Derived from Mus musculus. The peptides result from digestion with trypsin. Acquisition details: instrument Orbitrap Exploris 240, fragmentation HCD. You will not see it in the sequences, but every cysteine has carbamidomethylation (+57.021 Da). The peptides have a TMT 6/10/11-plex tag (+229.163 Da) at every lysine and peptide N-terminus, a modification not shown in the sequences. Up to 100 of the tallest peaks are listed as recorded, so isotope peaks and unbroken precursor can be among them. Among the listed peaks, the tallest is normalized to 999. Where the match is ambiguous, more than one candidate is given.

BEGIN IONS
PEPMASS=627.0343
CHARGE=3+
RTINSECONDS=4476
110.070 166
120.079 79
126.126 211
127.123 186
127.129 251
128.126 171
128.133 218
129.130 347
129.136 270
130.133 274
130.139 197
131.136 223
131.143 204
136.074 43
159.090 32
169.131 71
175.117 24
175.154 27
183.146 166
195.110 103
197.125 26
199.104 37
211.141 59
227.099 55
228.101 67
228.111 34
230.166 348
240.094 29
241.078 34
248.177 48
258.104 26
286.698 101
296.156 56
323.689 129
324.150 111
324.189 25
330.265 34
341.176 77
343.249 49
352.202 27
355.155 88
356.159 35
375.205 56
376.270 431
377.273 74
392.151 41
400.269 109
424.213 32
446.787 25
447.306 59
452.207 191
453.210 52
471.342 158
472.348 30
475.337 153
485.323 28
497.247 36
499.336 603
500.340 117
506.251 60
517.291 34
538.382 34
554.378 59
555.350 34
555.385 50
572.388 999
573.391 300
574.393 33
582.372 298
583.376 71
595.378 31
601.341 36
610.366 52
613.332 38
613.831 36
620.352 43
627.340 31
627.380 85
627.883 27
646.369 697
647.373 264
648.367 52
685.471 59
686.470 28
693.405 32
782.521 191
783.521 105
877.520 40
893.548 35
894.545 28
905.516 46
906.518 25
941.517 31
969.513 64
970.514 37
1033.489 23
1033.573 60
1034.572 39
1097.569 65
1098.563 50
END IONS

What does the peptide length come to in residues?
Residues: 13.

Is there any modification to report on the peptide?
Yes, the following: oxidation on M4.

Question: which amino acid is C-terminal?
K, that is, lysine.

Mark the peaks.
y(1) (376.270), y(2) (475.337), y(3) (572.388), y(3)++ (286.698), y(4) (685.471), y(5) (782.521), b(1) (343.249), b(2) (400.269), b(3) (499.336), b(4) (646.369), b(7) (969.513), b(8) (1097.569), y(3)-H2O (554.378), y(6)-NH3 (893.548), b(4)-CH4SO (582.372), b(7)-CH4SO (905.516), b(8)-CH4SO (1033.573), a(3) (471.342), a(7) (941.517), int PV-CO (169.131), int PL-CO (183.146), int PP (195.110), int PV (197.125), int PE-CO (199.104), int PL (211.141), int PE (227.099), int EQ-H2O (240.094), int EQ (258.104), int PPE (324.150), int PEQ (355.155), int PPEQ (452.207), tag ion (230.166), reporter (126.126), reporter (127.123), reporter (127.129), reporter (128.126), reporter (128.133), reporter (129.130), reporter (129.136), reporter (130.133), reporter (130.139), reporter (131.136), reporter (131.143), int PEQ isotope (356.159), y(1) isotope (377.273), int PPEQ isotope (453.210), a(3) isotope (472.348), b(3) isotope (500.340), y(3) isotope (573.391), y(3) 2nd isotope (574.393), b(4)-CH4SO isotope (583.376), b(4) isotope (647.373), y(4) isotope (686.470), y(5) isotope (783.521), y(6)-NH3 isotope (894.545), b(7)-CH4SO isotope (906.518), b(7) isotope (970.514), b(8)-CH4SO isotope (1034.572), b(8) isotope (1098.563)

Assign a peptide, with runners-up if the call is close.
LGVM[Oxidation]PPEQPLPVK
Reliability: almost certain

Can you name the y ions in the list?
y1, y2, y3, y4 and y5.